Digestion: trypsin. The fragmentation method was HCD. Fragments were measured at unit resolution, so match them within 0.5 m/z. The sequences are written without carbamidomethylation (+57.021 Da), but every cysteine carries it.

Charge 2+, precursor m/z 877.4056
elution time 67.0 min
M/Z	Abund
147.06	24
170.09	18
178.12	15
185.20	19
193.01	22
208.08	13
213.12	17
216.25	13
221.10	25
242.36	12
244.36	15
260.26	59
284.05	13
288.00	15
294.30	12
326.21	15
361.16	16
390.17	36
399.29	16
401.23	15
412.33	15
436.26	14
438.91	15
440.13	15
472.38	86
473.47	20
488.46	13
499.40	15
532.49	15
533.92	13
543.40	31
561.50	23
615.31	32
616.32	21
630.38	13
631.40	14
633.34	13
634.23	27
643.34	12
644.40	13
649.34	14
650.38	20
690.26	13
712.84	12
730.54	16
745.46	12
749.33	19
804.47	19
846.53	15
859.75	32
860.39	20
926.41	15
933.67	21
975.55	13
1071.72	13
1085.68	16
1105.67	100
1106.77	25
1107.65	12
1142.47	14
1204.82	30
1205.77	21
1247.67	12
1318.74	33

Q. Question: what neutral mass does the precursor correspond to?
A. It comes to 1752.797 Da, via (m/z − 1.00728) × 2.

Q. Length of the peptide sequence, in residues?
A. It has 17 residues.

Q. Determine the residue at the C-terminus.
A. That is lysine (K).

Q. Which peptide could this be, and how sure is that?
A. GYNTNVGDEGGFAPDLK
How sure: 0.99

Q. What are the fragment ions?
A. 147.06: y1, 193.01: a2, 221.10: b2, 242.36: y2-H2O, 260.26: y2, 436.26: b4, 472.38: y4, 473.47: y4 isotope, 543.40: y5, 631.40: b6-H2O, 649.34: b6, 690.26: y6, 730.54: y7-NH3, 804.47: y8, 933.67: y9, 1105.67: y11, 1106.77: y11 isotope, 1204.82: y12, 1205.77: y12 isotope, 1318.74: y13

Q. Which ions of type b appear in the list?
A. b2, b4 and b6.

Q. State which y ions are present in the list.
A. y1, y2, y4, y5, y6, y8, y9, y11, y12 and y13.

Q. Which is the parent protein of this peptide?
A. Enolase (eno, Q9RR60), residues 195 to 211.